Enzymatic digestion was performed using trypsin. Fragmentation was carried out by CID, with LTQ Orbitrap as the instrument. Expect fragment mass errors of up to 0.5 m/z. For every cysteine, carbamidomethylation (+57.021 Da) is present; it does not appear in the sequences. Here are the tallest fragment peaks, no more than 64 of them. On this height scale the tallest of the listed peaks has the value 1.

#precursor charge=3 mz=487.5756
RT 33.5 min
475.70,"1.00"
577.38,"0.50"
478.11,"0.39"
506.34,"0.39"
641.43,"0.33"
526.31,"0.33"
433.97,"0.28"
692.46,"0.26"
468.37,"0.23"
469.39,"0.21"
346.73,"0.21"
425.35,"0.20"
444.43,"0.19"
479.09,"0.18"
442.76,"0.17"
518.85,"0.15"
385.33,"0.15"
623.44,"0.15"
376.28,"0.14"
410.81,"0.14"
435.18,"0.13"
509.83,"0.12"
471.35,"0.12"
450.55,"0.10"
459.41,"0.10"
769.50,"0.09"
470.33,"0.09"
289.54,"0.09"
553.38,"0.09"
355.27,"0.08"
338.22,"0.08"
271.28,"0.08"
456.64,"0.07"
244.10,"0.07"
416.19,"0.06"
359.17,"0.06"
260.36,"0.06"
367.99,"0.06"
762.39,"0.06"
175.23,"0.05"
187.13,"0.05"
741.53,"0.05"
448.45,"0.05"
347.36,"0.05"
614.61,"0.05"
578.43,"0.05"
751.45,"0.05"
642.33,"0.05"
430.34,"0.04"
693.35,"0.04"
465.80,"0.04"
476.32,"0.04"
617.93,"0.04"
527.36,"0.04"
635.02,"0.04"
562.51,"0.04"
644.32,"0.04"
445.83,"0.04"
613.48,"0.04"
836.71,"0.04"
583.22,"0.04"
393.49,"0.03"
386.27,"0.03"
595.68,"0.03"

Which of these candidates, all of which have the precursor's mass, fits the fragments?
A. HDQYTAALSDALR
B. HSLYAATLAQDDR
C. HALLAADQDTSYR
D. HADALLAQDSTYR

Answer: C
Matched b and y ions by option: 4 for A, 4 for B, 19 for C and 11 for D.

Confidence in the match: secure
Peak annotations: 175.23 = y1 +R, 338.22 = y2 +Y, 425.35 = y3 +S, 526.31 = y4 +T, 641.43 = y5 +D, 769.50 = y6 +Q, 385.33 = y6(2+), 442.76 = y7(2+) +D, 478.11 = y8(2+) +A, 506.34 = b5, 577.38 = b6 +A, 289.54 = b6(2+), 692.46 = b7 +D, 346.73 = b7(2+), 410.81 = b8(2+) +Q, 468.37 = b9(2+) +D, 518.85 = b10(2+) +T, 562.51 = b11(2+) +S, 376.28 = y6-18(2+), 459.41 = b9-18(2+), 509.83 = b10-18(2+), 553.38 = b11-18(2+), 527.36 = y4 isotope, 578.43 = b6 isotope, 642.33 = y5 isotope, 693.35 = b7 isotope